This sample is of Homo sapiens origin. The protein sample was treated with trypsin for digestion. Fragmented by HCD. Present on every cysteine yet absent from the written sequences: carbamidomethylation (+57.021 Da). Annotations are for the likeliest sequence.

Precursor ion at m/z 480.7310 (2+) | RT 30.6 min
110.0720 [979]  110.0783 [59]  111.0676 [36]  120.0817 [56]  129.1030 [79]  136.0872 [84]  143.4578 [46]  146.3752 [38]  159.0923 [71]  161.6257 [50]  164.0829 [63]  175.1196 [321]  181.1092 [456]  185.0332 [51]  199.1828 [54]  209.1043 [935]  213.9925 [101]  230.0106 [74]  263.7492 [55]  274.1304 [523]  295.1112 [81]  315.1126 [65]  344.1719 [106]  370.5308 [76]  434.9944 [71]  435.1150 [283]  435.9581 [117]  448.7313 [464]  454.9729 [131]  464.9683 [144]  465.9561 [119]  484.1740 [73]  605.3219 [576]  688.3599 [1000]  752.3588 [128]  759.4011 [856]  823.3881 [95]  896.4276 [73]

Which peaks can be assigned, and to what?
175.1196 [y1 +R], 605.3219 [y4 +PFW], 752.3588 [y5 +M(+15.99)], 823.3881 [y6 +A], 209.1043 [b2 +HA], 344.1719 [y2-NH3], 688.3599 [y5-CH4SO], 759.4011 [y6-CH4SO], 181.1092 [a2], 448.7313 [parent-CH4SO 2+], 110.0720 [imm H], 120.0817 [imm F], 159.0923 [imm W]

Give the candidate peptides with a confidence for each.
{"HAM(+15.99)PFWR": "secure"}

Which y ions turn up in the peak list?
y1, y4, y5 and y6.